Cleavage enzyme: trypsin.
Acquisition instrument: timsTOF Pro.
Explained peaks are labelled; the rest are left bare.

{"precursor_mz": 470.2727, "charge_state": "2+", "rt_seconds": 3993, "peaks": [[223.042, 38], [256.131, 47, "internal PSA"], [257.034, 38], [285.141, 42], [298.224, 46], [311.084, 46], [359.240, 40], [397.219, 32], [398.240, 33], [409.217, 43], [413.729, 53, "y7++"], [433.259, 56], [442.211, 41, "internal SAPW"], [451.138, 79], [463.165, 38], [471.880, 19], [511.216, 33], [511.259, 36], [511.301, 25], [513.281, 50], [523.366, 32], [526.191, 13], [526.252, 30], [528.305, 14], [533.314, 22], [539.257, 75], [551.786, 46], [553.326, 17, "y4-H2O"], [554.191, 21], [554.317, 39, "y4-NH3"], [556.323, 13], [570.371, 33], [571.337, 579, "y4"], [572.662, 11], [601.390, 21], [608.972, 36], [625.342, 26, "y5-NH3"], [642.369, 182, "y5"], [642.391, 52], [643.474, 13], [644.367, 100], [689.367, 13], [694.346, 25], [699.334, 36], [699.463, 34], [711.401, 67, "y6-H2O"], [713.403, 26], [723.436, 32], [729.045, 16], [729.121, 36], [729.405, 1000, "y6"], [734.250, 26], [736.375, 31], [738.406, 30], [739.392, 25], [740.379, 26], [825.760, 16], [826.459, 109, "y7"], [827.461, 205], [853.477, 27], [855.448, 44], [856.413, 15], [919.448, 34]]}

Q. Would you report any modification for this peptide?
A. The answer is no.

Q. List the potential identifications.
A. LPSAPWIR
Probability: 0.98
Close rivals: none in contention

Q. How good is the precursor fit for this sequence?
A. The expected m/z is 470.2742, making the error -3.1 ppm.